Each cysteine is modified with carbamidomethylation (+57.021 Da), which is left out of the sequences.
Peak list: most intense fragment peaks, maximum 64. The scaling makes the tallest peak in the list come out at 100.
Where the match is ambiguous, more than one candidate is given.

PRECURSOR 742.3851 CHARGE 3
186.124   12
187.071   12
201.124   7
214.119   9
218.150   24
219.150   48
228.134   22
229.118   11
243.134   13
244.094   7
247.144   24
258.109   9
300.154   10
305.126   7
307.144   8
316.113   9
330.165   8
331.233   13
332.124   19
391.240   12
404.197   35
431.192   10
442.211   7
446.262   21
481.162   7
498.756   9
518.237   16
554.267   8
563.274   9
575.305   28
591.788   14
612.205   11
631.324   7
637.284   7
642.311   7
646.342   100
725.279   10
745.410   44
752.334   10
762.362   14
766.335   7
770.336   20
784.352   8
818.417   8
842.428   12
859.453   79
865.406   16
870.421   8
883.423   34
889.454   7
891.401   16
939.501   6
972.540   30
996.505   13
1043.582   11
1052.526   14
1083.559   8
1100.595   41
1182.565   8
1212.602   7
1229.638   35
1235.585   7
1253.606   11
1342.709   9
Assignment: VFGSYSELIEGALNVAEDIAK
P(correct): 0.99
PTMs: none
Elemental formula: C100H157N23O34
Monoisotopic mass: 2224.1263 Da
Mass error: +3.2 ppm
Intensity explained: 70%
Bonds covered: 15 of 20
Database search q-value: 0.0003
Taxon: Psylliodes chrysocephalus
Identified fragments:
* 186.124 = internal NV-CO
* 187.071 = internal EG
* 201.124 = y2-NH3+
* 214.119 = internal NV
* 218.150 = y2+
* 219.150 = a2+
* 228.134 = internal LN
* 229.118 = internal DI
* 243.134 = internal EL
* 247.144 = b2+
* 258.109 = internal EGA
* 300.154 = internal IEG
* 316.113 = internal AED
* 330.165 = internal SEL
* 331.233 = y3+
* 446.262 = y4+
* 554.267 = b5+
* 575.305 = y5+
* 646.342 = y6+
* 745.410 = y7+
* 770.336 = b7+
* 842.428 = y8-NH3+
* 859.453 = y8+
* 865.406 = b8-H2O+
* 883.423 = b8+
* 972.540 = y9+
* 996.505 = b9+
* 1043.582 = y10+
* 1100.595 = y11+
* 1182.565 = b11+
* 1212.602 = y12-NH3+
* 1229.638 = y12+
* 1235.585 = b12-H2O+
* 1253.606 = b12+

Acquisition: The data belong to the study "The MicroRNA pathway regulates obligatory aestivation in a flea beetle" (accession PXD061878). Organism of origin: Psylliodes chrysocephalus. Recorded for this sample: material: whole body, adult females (pool of 4). Digestion: trypsin. Fragmentation by HCD; spectra measured on Q Exactive.